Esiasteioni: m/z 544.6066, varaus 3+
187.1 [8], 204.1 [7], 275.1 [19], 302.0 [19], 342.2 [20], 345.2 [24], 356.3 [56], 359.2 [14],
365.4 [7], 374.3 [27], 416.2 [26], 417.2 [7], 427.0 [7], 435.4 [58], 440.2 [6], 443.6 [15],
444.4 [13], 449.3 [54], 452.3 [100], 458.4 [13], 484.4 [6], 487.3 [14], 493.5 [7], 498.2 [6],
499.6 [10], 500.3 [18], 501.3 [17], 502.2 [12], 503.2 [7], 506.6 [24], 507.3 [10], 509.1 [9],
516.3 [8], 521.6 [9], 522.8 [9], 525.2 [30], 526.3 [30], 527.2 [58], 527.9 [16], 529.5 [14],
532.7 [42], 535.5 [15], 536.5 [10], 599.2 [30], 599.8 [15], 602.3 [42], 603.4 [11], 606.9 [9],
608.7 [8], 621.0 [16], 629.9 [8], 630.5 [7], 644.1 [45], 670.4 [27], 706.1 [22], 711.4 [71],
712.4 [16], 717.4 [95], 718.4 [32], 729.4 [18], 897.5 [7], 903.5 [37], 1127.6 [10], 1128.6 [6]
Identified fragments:
204.1: y2 +GK
275.1: y3 +A
374.3: y4 +V
487.3: y5 +L
602.3: y6 +D
717.4: y7 +D
359.2: y7++
903.5: y8 +W
452.3: y8++
187.1: b2 +EG
729.4: b6
365.4: b6++
458.4: b7++ +W
629.9: b10++ +DDL
525.2: b5-H2O
526.3: b5-NH3
711.4: b6-H2O
897.5: b7-H2O
449.3: b7-H2O++
621.0: b10-H2O++
670.4: b11-H2O++
706.1: b12-H2O++
356.3: y4-H2O or b6-H2O++
603.4: y6 M+1
712.4: b6-H2O M+1
718.4: y7 M+1
Match: EGKDIWWDDLVAGK (confident, 99%)
Molecular formula: C75H110N18O23
Calculated monoisotopic mass: 1630.7991 Da
Mass error: -0.7 ppm
Explained intensity: 55%
Bonds covered: 8 of 13
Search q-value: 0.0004
Neutral mass: 1630.798 Da
Residues whose order the peaks leave open: E1-G2, K3-W6, G13-K14

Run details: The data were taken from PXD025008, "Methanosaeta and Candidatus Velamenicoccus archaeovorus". The protease here was trypsin. These are CID spectra acquired on LTQ Orbitrap Velos. Fragment m/z values are accurate only to about 0.5.